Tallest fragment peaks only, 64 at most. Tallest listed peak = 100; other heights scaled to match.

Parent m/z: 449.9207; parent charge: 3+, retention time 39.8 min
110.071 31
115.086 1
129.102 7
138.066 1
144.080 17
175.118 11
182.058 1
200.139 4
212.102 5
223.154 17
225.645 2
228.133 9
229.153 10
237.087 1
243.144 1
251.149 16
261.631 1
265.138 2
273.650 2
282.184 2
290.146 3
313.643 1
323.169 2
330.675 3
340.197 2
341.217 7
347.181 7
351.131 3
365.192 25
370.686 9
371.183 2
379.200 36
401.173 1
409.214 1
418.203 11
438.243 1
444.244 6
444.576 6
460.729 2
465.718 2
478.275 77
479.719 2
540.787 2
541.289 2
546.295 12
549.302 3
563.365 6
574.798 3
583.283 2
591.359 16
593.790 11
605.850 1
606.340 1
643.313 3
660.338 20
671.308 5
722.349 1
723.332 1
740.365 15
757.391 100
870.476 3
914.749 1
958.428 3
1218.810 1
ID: HINLIPNKQDR - 99%
Modified residues: none
Chemical formula: C58H98N20O17
Theoretical neutral mass: 1346.7419 Da
Error: -1.2 ppm
Matched intensity: 84%
Species: Homo sapiens
Measured neutral mass: 1346.740 Da
Stretches of unproven order: none
Assignments:
  110.071 imm(H)
  175.118 y1
  200.139 internal IN-CO
  212.102 internal PN
  223.154 a2
  228.133 internal IN
  243.144 internal NK
  251.149 b2
  265.138 y4-NH3++
  273.650 y4++
  290.146 y2
  330.675 y5++
  340.197 internal PNK
  341.217 internal INL
  347.181 b3-H2O
  365.192 b3
  370.686 y6-NH3++
  379.200 y6++
  401.173 y3-NH3
  418.203 y3
  444.244 precursor-NH3+++
  444.576 precursor-NH3+++ isotope
  478.275 b4
  540.787 y9-NH3++
  541.289 y9-NH3++ isotope
  546.295 y4
  549.302 y9++
  563.365 a5
  583.283 internal PNKQD
  591.359 b5
  605.850 y10++
  643.313 y5-NH3
  660.338 y5
  740.365 y6-NH3
  757.391 y6
  870.476 y7

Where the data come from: This one is from Homo sapiens. Note that fragmentation was by HCD.